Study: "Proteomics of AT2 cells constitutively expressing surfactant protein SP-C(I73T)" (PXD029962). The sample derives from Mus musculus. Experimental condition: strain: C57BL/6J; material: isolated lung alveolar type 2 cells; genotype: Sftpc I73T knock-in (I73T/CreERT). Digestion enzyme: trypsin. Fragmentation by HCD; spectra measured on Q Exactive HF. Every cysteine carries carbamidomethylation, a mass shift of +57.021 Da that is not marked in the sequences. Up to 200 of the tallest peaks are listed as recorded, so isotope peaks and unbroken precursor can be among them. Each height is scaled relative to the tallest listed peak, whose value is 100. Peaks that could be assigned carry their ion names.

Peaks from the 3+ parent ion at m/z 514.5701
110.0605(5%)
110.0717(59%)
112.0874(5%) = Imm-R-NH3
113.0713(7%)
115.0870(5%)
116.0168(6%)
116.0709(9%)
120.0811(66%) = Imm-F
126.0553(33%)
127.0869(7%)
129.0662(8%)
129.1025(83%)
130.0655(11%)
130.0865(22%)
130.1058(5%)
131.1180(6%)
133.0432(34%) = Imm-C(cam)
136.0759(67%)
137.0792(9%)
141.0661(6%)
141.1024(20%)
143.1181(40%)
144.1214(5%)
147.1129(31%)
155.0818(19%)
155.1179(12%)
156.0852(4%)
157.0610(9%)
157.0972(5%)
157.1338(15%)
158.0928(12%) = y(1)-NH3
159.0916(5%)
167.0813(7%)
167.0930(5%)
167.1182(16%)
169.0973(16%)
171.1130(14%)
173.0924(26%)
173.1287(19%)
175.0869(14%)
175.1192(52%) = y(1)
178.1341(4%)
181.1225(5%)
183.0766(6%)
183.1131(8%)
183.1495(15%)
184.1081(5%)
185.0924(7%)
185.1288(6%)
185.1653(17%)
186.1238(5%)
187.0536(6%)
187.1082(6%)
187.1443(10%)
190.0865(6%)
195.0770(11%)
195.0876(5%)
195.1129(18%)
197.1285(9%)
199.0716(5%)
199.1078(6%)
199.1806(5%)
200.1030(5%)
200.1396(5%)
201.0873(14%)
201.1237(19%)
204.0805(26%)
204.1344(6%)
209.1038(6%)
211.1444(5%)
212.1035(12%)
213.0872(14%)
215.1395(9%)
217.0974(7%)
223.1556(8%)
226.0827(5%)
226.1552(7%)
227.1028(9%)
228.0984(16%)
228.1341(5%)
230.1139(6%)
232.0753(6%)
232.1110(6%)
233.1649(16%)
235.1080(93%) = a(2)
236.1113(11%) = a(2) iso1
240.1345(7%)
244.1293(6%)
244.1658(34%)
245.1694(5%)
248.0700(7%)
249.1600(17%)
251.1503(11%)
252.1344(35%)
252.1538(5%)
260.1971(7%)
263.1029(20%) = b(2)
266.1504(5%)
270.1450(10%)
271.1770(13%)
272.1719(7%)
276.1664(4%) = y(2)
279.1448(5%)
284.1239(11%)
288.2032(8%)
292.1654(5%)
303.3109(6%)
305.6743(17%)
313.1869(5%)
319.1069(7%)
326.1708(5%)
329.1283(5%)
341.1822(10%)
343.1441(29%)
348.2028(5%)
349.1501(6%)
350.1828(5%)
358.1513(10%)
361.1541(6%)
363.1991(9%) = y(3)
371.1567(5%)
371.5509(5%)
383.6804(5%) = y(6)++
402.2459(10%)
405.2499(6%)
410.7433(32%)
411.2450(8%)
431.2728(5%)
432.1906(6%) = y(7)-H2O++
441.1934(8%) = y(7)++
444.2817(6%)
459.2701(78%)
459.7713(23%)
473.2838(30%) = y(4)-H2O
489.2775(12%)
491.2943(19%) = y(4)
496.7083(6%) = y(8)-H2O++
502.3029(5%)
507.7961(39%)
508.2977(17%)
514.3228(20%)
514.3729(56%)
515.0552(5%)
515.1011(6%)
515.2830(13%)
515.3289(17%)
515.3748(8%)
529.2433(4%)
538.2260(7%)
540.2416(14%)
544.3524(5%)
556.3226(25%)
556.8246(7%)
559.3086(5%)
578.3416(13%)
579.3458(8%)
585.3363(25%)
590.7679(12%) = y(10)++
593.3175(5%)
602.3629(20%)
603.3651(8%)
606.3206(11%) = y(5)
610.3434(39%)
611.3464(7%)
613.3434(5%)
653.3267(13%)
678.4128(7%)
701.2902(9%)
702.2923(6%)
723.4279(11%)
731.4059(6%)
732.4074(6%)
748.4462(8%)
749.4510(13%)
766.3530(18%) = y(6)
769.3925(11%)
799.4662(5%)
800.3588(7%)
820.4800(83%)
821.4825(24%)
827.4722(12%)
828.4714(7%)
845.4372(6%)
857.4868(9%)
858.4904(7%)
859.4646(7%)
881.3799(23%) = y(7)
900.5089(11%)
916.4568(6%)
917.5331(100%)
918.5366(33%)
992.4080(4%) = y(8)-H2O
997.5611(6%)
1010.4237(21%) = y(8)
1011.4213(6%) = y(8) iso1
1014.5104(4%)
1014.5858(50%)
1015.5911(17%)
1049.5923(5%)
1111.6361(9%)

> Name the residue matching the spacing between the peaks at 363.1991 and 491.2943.
The gap equals 128.0952 and corresponds to lysine (K), which has a residue mass of 128.0950.

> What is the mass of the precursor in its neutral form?
1540.688 Da, which is the difference m/z − 1.00728 multiplied by 3.

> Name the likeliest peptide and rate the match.
* DFVGLEDCDKSTR	secure, 99%
Probable second peptide in the scan: LSCAPPPPIHAINR (3+, m/z 514.95): 201.1237 [b(2)] | 361.1541 [b(3)] | 402.2459 [y(3)] | 529.2433 [b(5)] | 610.3434 [y(5)] | 723.4279 [y(6)] | 820.4800 [y(7)] | 917.5331 [y(8)] | 1014.5858 [y(9)] | 1111.6361 [y(10)]